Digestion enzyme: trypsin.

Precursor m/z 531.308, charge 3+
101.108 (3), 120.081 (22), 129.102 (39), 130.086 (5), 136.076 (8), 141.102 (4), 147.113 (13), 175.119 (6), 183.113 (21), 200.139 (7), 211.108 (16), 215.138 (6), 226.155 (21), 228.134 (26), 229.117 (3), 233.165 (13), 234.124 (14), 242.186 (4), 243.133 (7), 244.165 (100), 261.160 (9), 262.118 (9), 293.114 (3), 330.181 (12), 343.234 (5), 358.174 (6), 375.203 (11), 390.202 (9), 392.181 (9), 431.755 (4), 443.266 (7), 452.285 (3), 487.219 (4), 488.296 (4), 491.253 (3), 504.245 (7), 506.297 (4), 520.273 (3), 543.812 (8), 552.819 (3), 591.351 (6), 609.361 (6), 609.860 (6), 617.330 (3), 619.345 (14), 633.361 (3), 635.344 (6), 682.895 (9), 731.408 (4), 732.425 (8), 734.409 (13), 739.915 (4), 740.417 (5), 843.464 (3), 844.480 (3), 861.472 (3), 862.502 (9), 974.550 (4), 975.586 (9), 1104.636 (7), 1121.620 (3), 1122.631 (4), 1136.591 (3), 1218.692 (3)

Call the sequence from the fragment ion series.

Precursor m/z 531.308 at 3+ works out to 1590.902 Da neutral mass.

y series | from C-terminus | start H2O + H+ (19.018):
y1 147.113: +128.095 = K
y2 244.165: +97.052 = P
y3 343.234: +99.069 = V
y4 506.297: +163.063 = Y
y5 635.344: +129.047 = E
y6 734.409: +99.065 = V
y7 862.502: +128.093 = K
y8 975.586: +113.084 = L/I
y9 1104.636: +129.050 = E
Gap between the last y ion and the whole peptide (MH+): 487.27 = residues left unassigned

b ions: N-terminus first, starting mass one proton (1.007):
b2 228.134: +227.127 = a gap, perhaps A + R, or L/I + N, or Q + V
b3 375.203: +147.069 = F
b5 617.330: +242.127 = a gap, perhaps E + L/I, or K + N

b 375.203 plus y 1104.636 differs from the neutral mass plus two protons by 113.08 = L/I

These steps get as far as {227.127}FLELKVEYVPK, leaving the gaps open. I and L are not distinguished.

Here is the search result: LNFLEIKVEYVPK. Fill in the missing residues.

227.127 = LN (calculated 227.127)
Whole peptide: calculated 1590.902 Da, measured 1590.902.

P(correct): 99%
Fragment assignments:
y1+: 147.11
y2+: 244.17
y3+: 343.23
y4+: 506.30
y5+: 635.34
y6+: 734.41
y7+: 862.50
y7++: 431.76
y8+: 975.59
y9+: 1104.64
y9++: 552.82
y10++: 609.36
y11++: 682.90
y12++: 739.92
b2+: 228.13
b3+: 375.20
b5+: 617.33
b9++: 543.81
y1-H2O+: 129.10
y1-NH3+: 130.09
y2-H2O+: 226.16
y12-NH3++: 731.41
b2-NH3+: 211.11
b3-NH3+: 358.17
a2+: 200.14
internal LE-CO: 215.14
internal VE: 229.12
internal FL-CO: 233.17
internal NF-CO: 234.12
internal IK: 242.19
internal LE: 243.13
internal FL: 261.16
internal NF: 262.12
internal EY: 293.11
internal FLE: 390.20
internal VEY: 392.18
internal VEYV: 491.25
internal NFLE: 504.25
internal KVEY: 520.27
K immonium: 101.11
F immonium: 120.08
Y immonium: 136.08
y10++ iso1: 609.86
y12++ iso1: 740.42